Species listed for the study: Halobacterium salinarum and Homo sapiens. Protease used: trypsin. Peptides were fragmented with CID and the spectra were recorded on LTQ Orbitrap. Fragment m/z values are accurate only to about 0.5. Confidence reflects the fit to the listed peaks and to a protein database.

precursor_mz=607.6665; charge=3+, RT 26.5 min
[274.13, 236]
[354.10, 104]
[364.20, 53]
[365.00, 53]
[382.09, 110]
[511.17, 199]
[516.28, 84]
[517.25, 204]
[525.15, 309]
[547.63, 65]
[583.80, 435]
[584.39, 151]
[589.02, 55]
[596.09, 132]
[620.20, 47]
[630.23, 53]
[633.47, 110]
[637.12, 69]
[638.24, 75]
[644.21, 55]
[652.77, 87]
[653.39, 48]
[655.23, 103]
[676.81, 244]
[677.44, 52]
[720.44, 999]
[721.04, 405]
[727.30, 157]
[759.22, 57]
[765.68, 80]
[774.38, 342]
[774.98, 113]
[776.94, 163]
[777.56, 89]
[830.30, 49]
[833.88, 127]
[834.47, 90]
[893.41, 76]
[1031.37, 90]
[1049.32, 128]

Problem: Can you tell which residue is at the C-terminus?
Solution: It is arginine (R).

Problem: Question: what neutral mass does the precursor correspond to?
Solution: 1819.978 Da, found by subtracting 1.00728 from the m/z and multiplying the difference by 3.

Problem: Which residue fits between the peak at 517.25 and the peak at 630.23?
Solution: Peak-to-peak difference 112.98; matches leucine or isoleucine (L/I), residue mass 113.08.

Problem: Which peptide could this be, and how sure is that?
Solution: GPNISSVPVKDPLGADVR - secure, 99%

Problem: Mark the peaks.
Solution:
ion	m/z
y14++	720.44
y11++	583.80
b16++	774.38
y13++	676.81
y2+	274.13
y5+	517.25
y15++	776.94
y7+	727.30
b12++	596.09
y16++	833.88
y12++	633.47
b4+	382.09
a4+	354.10
b7+	655.23
b13++	652.77
b7-NH3+	638.24
b11++	547.63
y6+	630.23

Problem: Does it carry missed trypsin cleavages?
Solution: 1 skipped, after K10.

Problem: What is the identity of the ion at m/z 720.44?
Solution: m/z 720.44 is y14++: the last 14 residues (SSVPVKDPLGADVR), charge 2+.

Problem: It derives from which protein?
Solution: Aconitase (can, Q9HMF1, Halobacterium salinarum), residues 458 to 475.

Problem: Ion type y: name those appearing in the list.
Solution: y2, y5, y6, y7, y11, y12, y13, y14, y15 and y16.